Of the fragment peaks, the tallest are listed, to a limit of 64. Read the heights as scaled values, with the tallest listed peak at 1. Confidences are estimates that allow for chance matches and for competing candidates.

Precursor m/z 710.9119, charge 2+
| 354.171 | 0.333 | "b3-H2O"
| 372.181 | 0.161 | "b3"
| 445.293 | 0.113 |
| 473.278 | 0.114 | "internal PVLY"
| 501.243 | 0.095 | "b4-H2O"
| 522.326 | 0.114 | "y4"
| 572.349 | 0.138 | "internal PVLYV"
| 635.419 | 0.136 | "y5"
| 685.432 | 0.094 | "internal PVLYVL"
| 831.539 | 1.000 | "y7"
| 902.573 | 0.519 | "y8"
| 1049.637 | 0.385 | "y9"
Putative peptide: EELFAPVLYVLK
P(correct): 90%
PTMs: none
Monoisotopic mass: 1419.8014 Da
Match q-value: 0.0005
From protein: Aldehyde dehydrogenase family 7 member B4 (ALDH7B4, Q9SYG7)
Residues: 395-406
Protein's organism: Arabidopsis thaliana

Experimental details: Sampled organism(s): Arabidopsis thaliana. Sample conditions: strain: Col-0; time: 2.5 weeks growth; medium: soil, 16 hour photoperiod. The peptides result from digestion with trypsin. The experiment used Q Exactive as its mass spectrometer.